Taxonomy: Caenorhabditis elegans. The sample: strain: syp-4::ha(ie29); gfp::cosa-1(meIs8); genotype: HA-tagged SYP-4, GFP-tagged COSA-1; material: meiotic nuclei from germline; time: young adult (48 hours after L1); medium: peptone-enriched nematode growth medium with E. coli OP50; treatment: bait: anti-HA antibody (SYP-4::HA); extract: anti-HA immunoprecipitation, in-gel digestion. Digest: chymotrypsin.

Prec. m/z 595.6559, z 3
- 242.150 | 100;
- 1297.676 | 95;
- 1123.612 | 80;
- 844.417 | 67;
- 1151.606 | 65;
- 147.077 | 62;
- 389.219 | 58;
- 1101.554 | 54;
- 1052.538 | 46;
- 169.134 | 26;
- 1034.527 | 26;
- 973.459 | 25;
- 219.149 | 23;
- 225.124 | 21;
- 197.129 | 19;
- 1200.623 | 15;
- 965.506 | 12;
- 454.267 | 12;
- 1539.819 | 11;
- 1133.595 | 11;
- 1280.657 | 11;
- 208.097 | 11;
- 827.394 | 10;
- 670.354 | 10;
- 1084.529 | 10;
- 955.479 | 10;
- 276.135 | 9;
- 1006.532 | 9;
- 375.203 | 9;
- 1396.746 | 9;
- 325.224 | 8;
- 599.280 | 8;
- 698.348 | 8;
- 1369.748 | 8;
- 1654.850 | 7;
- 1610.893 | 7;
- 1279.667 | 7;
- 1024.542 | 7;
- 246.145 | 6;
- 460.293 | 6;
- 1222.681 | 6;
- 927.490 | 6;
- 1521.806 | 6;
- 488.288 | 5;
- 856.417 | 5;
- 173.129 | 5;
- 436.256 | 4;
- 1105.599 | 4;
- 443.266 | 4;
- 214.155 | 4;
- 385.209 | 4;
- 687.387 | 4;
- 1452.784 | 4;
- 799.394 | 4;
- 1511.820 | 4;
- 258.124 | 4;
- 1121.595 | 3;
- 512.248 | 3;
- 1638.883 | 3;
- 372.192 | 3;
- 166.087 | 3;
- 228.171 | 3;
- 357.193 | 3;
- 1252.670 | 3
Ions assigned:
147.077,y1+ +Q
246.145,y2+ +V
844.417,y7+
973.459,y8+ +E
1101.554,y9+ +K
1200.623,y10+ +V
1297.676,y11+ +P
1396.746,y12+ +V
242.150,b2+ +LQ
389.219,b3+ +F
488.288,b4+ +V
1452.784,b12+
1539.819,b13+ +S
1638.883,b14+ +V
827.394,y7-NH3+
1084.529,y9-NH3+
1279.667,y11-H2O+
1280.657,y11-NH3+
1654.850,y14-NH3+
225.124,b2-NH3+
372.192,b3-NH3+
1521.806,b13-H2O+
214.155,a2+
460.293,a4+
1511.820,a13+
1610.893,a14+
169.134,int. VP-CO
197.129,int. VP
228.171,int. VK
276.135,int. QF
325.224,int. PVK
375.203,int. QFV
443.266,int. FVPV
454.267,int. PVKE
512.248,int. EPRE
599.280,int. PREES
698.348,int. PREESV
Candidate peptides: {"LQFVPVKEPREESVQ": "99%"}
Formula: C80H129N21O25; Explained intensity: 66%; Observed mass: 1783.946 Da